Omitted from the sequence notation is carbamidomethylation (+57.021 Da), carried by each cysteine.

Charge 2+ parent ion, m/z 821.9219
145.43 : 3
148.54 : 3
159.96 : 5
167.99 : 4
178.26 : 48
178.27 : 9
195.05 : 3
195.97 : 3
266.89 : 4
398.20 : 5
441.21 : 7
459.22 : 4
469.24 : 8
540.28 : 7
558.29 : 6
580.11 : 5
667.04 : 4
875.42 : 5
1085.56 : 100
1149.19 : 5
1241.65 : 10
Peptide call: AASATGVPLEASGEQVR
Assignment confidence: 90%
Intensity explained: 56%
Cleavages seen: 4 of 16
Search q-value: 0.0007
Protein match: Centrosomal protein 170B (CEP170B, A0A096NK34)
Location: 369-385
Residues whose order the peaks leave open: A1-T5, P8-L9, E10-R17
Matched peaks:
145.43 : 3 = unknown
148.54 : 3 = unknown
159.96 : 5 = unknown
167.99 : 4 = unknown
178.26 : 48 = unknown
178.27 : 9 = unknown
195.05 : 3 = unknown
195.97 : 3 = unknown
266.89 : 4 = unknown
398.20 : 5 = unknown
441.21 : 7 = b6-H2O
459.22 : 4 = b6
469.24 : 8 = unknown
540.28 : 7 = b7-H2O
558.29 : 6 = b7
580.11 : 5 = unknown
667.04 : 4 = unknown
875.42 : 5 = y8
1085.56 : 100 = y10
1149.19 : 5 = unknown
1241.65 : 10 = y12

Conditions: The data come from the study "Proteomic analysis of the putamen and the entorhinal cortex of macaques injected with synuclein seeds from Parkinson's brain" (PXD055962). Protease: trypsin. Note that the data were acquired on Orbitrap Fusion Lumos with HCD fragmentation.